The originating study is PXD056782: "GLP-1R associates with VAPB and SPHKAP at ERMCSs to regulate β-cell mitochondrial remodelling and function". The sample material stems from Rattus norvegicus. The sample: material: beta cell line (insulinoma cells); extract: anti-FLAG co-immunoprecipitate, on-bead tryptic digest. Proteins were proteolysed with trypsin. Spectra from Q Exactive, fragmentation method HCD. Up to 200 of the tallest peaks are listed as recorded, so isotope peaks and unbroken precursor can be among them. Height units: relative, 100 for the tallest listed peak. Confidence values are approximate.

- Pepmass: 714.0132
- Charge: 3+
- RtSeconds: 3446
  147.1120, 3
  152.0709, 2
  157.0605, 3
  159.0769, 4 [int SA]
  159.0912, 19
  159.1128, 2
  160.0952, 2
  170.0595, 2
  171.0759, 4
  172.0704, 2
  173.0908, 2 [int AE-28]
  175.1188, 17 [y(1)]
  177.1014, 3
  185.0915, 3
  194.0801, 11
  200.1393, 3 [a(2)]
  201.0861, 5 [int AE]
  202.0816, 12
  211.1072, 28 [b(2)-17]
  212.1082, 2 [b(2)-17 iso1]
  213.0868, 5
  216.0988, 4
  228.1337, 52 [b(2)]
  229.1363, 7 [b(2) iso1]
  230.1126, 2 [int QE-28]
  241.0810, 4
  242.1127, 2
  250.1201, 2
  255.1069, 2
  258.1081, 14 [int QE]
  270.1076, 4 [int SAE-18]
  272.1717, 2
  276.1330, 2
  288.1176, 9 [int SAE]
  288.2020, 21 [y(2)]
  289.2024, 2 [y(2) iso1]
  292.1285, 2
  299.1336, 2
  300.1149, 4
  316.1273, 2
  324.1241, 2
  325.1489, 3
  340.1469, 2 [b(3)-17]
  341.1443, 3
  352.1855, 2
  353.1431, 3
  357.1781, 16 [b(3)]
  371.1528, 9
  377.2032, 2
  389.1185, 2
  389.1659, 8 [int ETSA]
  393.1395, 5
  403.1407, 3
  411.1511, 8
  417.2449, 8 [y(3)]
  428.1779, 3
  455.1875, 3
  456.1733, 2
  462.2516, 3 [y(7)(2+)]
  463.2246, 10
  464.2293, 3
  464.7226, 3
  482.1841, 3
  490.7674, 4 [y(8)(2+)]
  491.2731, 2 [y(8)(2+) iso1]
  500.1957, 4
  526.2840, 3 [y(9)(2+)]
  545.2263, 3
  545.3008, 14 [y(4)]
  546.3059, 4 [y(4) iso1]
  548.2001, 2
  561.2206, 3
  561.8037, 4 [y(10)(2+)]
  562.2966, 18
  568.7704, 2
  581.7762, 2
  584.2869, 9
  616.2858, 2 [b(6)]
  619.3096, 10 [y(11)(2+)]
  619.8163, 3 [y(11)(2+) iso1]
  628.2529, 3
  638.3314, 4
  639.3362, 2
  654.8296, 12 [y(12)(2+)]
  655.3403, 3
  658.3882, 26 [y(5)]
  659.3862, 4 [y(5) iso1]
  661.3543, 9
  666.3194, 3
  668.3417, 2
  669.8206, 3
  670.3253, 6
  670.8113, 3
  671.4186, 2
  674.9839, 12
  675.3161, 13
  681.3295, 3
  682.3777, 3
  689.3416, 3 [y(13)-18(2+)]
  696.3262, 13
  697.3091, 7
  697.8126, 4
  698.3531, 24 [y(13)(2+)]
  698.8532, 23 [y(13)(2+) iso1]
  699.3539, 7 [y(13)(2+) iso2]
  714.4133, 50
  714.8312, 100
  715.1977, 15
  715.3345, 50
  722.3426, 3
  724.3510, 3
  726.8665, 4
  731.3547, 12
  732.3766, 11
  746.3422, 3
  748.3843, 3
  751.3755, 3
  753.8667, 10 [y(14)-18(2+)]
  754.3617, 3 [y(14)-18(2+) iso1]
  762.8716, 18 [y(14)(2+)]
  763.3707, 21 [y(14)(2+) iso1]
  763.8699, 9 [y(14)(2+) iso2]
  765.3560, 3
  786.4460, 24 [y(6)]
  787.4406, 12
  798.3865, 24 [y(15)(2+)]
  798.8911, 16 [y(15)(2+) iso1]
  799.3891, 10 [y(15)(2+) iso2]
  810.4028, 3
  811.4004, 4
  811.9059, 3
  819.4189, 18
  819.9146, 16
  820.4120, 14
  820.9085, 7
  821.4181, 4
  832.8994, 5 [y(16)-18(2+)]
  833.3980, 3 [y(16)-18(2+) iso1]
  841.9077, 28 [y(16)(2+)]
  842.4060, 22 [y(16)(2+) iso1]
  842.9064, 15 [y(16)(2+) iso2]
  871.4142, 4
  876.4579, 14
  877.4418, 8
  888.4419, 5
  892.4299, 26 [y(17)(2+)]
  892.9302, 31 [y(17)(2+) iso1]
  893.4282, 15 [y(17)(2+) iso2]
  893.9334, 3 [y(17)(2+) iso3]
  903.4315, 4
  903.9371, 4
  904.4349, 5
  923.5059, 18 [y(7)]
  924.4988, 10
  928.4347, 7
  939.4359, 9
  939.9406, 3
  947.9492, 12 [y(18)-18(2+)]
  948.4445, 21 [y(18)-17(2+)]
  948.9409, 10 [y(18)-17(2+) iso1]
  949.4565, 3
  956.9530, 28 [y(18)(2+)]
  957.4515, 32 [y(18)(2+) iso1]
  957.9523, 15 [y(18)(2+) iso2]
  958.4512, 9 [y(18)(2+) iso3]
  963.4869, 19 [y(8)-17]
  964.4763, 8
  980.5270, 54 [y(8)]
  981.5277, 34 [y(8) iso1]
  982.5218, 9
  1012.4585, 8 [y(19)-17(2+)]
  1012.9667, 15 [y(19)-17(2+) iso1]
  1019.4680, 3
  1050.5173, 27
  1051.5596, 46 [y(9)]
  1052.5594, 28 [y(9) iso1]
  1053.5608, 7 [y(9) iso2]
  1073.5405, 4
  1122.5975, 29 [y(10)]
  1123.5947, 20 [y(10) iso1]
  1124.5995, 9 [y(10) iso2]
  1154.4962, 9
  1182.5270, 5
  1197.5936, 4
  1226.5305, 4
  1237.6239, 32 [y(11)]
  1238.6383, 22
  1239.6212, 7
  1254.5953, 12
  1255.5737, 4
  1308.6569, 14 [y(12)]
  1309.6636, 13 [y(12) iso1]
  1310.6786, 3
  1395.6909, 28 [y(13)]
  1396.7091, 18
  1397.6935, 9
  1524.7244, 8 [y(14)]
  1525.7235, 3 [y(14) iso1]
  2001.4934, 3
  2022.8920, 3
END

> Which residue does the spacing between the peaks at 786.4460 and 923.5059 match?
With a residue mass of 137.0589, histidine (H) matches the gap of 137.0599.

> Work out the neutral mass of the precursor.
2139.018 Da, which is the difference m/z − 1.00728 multiplied by 3.

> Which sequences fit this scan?
VQETSAESADAAGHQLQELR (firm)

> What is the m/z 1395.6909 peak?
Ion: y(13). m/z: 1395.6909. Corresponds to the last 13 residues (SADAAGHQLQELR), charge 1+.